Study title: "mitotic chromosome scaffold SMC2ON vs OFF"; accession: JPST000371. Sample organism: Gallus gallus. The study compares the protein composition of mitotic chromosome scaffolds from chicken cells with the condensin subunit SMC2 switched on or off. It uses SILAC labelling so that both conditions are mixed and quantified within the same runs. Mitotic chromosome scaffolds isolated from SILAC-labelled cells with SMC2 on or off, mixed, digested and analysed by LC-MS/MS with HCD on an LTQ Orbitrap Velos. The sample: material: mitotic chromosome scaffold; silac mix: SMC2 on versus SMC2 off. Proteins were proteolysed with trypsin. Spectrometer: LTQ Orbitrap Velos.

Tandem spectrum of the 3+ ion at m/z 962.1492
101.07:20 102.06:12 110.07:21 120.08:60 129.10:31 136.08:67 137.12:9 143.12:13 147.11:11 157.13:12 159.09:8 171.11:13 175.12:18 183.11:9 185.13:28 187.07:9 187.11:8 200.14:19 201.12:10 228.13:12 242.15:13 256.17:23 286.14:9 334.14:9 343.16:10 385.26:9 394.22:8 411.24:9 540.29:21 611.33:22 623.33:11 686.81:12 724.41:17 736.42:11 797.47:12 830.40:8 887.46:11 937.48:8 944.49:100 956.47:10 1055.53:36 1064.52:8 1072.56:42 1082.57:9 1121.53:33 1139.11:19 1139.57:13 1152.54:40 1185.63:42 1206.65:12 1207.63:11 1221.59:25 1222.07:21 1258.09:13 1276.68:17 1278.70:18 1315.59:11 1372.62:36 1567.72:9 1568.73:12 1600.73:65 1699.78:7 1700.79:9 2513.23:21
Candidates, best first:
#1 R[Label:13C(6)15N(4)]LVEDLGEDDYGLDVIQGYLAEQQK[Label:13C(6)15N(2)] | almost certain, 99%
Formula: C113[13C]12H196N26[15N]6O45 | Theoretical neutral mass: 2883.4257 Da | Error: +0.0 ppm | Matched intensity: 58% | Bonds covered: 14 of 24 | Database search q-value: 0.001 | Protein: UTP3 small subunit processome component (UTP3, A0A3Q2U489) | Protein's organism: Gallus gallus | Measured neutral mass: 2883.426 Da
Fragment annotation: 101.07 is Q immonium, 102.06 is E immonium, 136.08 is Y immonium, 137.12 is y_1-H2O, 143.12 is internal LG-CO, 157.13 is internal LA-CO, 171.11 is internal LG, 185.13 is internal LA, 187.07 is internal GE, 242.15 is internal IQ, 286.14 is internal DLG, 394.22 is y_3-NH3, 411.24 is y_3, 540.29 is y_4, 611.33 is y_5, 623.33 is b_5, 686.81 is b_12²⁺, 724.41 is y_6, 736.42 is b_6, 887.46 is y_7, 944.49 is y_8, 956.47 is precursor-NH3³⁺, 1055.53 is y_9-NH3, 1072.56 is y_9, 1152.54 is b_10, 1185.63 is y_10, 1315.59 is b_11, 1372.62 is b_12, 1600.73 is b_14, 1699.78 is b_15, 1700.79 is b_15 iso1